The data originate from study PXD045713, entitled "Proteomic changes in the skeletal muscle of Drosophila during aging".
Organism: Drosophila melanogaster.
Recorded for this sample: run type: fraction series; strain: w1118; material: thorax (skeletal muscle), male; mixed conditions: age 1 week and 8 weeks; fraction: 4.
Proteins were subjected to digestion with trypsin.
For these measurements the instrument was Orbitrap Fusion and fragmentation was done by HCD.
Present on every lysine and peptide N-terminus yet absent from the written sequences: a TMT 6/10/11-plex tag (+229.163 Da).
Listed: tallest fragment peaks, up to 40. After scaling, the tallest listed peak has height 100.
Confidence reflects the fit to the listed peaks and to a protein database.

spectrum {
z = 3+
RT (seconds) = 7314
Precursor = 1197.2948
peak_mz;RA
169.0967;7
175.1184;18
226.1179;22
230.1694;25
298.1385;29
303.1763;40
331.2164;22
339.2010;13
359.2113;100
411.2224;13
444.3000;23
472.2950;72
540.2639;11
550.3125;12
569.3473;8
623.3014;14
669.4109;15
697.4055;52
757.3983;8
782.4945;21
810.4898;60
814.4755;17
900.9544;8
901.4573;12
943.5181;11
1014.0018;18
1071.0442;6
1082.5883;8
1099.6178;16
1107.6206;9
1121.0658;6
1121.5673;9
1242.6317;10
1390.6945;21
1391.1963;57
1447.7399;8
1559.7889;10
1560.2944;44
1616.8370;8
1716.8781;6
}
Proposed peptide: ELPQLPAELETIPEASEAVEDREGLVIEQR (0.99)
Mods: only the fixed ones | Theoretical neutral mass: 3588.8726 Da | Mass error: -2.8 ppm | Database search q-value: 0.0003 | Protein match: PDZ and LIM domain protein Zasp (Zasp52, A1ZA47)
Annotated peaks:
mz,ion
169.0967,PA internal
175.1184,y1
226.1179,PQ internal
230.1694,intact tag
298.1385,PAE internal
303.1763,y2
331.2164,a1
339.2010,LPQ internal
359.2113,b1
411.2224,LPAE internal
444.3000,a2
472.2950,b2
540.2639,PAELE internal
550.3125,y9++
569.3473,b3
669.4109,a4
697.4055,b4
757.3983,y13++
782.4945,a5
810.4898,b5
814.4755,y7
900.9544,y16++
901.4573,y16++ isotope
943.5181,y8
1014.0018,y18++
1082.5883,y9-NH3
1099.6178,y9
1107.6206,b8
1121.0658,y20++
1121.5673,y20++ isotope
1390.6945,y25++
1391.1963,y25++ isotope
1559.7889,y28++